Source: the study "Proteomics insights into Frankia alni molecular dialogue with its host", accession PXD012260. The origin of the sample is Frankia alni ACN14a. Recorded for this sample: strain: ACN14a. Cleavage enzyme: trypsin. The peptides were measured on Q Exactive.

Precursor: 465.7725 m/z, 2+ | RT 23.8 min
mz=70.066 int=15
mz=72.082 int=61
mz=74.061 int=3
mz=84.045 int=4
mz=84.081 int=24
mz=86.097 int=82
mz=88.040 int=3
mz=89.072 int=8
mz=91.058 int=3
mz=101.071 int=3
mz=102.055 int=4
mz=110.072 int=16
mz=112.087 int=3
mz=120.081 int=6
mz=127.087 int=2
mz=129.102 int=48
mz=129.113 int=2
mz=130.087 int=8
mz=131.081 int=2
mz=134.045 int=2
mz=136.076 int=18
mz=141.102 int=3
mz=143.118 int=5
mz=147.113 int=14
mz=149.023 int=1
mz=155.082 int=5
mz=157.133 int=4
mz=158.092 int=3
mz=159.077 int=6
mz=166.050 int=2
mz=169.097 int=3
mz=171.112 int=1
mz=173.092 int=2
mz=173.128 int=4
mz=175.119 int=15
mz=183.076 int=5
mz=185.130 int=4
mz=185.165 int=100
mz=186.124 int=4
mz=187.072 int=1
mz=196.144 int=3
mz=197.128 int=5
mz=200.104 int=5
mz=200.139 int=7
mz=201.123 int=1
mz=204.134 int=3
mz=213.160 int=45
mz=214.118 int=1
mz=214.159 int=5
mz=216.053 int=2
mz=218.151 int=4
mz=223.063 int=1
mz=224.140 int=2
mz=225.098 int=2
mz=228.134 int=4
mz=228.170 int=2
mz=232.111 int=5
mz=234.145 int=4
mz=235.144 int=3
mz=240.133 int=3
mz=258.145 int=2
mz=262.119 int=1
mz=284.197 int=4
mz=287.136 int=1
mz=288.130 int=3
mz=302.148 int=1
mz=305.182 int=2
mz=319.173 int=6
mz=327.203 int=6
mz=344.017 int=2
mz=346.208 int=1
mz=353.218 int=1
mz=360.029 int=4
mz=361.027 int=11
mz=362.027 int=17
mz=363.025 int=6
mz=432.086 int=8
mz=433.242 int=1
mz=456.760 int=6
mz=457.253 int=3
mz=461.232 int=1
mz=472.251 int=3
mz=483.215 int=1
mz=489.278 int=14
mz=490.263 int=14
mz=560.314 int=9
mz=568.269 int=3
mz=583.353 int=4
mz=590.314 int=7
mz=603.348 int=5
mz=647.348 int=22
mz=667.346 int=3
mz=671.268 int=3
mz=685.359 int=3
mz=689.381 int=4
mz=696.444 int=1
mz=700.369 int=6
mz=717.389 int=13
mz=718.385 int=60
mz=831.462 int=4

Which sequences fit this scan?
VLASAGIGSR
Confidence in the match: confident

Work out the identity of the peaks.
72.082 is V immonium, 86.097 is L/I immonium, 112.087 is R-NH3 immonium, 129.113 is R immonium, 131.081 is internal-AS-CO, 143.118 is internal-GI-CO, 157.133 is internal-LA-CO, 158.092 is y1-NH3+, 159.077 is internal-AS, 171.112 is internal-GI, 175.119 is y1+, 185.130 is internal-LA, 185.165 is a2+, 213.160 is b2+, 228.134 is internal-GIG, 240.133 is internal-IGS-H2O, 258.145 is internal-IGS, 284.197 is b3+, 287.136 is internal-ASAG, 302.148 is y3-NH3+, 319.173 is y3+, 353.218 is b4-H2O+, 472.251 is y5-NH3+, 489.278 is y5+, 560.314 is y6+, 647.348 is y7+, 700.369 is y8-H2O+, 718.385 is y8+, 831.462 is y9+

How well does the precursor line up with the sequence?
Error +1.1 ppm vs. calculated m/z 465.7720.